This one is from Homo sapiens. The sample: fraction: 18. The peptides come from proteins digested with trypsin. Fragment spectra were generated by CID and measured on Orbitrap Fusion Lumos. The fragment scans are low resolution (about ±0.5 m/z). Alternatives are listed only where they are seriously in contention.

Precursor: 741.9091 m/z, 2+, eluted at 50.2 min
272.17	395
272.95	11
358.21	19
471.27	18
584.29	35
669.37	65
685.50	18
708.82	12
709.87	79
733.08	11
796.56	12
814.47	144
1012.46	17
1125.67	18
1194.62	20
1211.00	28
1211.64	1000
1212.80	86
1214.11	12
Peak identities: y2 +PR (272.17); y6 (669.37); b1 +[TMT6plex]-Q (358.21); b2 +I (471.27); b3 +L (584.29); b4 +T (685.50); b5 +E (814.47); b9 (1211.64); b5-H2O (796.56); b9-NH3 (1194.62); b9 13C (1212.80)
Top candidate: [TMT6plex]-QILTEPNADPR
How sure: near certain, 99%
Calculated mass: 1481.8041 Da
Precursor error: -0.3 ppm
Backbone bonds with an ion: 6 of 10
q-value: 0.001
Order taken from the database: P6-D9, P10-R11